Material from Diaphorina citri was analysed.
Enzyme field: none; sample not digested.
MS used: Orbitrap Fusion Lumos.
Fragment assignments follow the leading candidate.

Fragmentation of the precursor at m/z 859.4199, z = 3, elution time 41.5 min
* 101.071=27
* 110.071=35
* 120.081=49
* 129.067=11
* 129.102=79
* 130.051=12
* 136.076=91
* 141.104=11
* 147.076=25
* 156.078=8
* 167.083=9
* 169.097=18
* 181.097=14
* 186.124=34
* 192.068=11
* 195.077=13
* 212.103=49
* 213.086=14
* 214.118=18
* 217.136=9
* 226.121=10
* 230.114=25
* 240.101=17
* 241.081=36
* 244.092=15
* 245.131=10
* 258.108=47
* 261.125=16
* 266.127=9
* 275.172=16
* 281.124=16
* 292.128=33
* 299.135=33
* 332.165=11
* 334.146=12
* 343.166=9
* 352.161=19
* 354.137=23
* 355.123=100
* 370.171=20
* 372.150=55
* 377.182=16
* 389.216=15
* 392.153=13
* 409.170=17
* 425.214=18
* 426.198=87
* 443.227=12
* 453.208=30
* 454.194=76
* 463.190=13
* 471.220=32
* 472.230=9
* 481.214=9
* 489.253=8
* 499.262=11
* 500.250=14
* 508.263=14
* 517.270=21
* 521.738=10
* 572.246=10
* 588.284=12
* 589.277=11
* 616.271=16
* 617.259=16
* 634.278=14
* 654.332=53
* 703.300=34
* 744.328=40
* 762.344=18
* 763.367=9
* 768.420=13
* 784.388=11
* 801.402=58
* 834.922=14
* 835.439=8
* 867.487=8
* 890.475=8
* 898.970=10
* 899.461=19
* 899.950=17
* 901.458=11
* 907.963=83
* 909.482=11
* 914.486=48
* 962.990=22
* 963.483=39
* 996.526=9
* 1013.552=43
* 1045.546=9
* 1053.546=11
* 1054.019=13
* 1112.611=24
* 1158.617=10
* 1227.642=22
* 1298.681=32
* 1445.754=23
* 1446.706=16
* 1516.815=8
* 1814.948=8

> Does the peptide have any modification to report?
No, none to report.

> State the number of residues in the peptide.
It has 22 residues.

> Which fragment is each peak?
101.071,a(1)
110.071,imm H
120.081,imm F
129.067,y(1)-H2O
130.051,y(1)-NH3
136.076,imm Y
147.076,y(1)
186.124,internal NV-CO
212.103,internal PN
214.118,internal NV
230.114,a(2)
240.101,b(2)-H2O
241.081,b(2)-NH3
244.092,internal EN
258.108,b(2)
266.127,internal HQ
275.172,y(2)
281.124,internal PNS-H2O
292.128,internal YQ
299.135,internal PNS
354.137,b(3)-H2O
355.123,b(3)-NH3
370.171,internal PNSA
372.150,b(3)
377.182,internal NVY
389.216,y(3)
443.227,a(4)
453.208,b(4)-H2O
454.194,b(4)-NH3
471.220,b(4)
499.262,y(4)-H2O
500.250,y(4)-NH3
508.263,internal HQNK
517.270,y(4)
616.271,b(5)-H2O
617.259,b(5)-NH3
634.278,b(5)
654.332,y(5)
744.328,b(6)-H2O
762.344,b(6)
784.388,y(6)-NH3
801.402,y(6)
898.970,y(16)-H2O 2+
899.461,y(16)-NH3 2+
907.963,y(16) 2+
914.486,y(7)
962.990,y(17)-H2O 2+
963.483,y(17)-NH3 2+
996.526,y(8)-NH3
1013.552,y(8)
1112.611,y(9)
1227.642,y(10)
1298.681,y(11)
1445.754,y(12)
1516.815,y(13)
1814.948,y(16)

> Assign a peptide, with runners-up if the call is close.
1. QENVYQPNSAFADVVIFHQNKQ - very high, 99%

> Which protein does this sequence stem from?
LOW QUALITY PROTEIN: homeobox protein 2-like (LOC108253070, A0A3Q0J9Q9), residues 134 to 155 (shared; other genes: 1).

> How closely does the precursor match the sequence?
Taking 859.4225 as the calculated m/z, the error equals -3.0 ppm.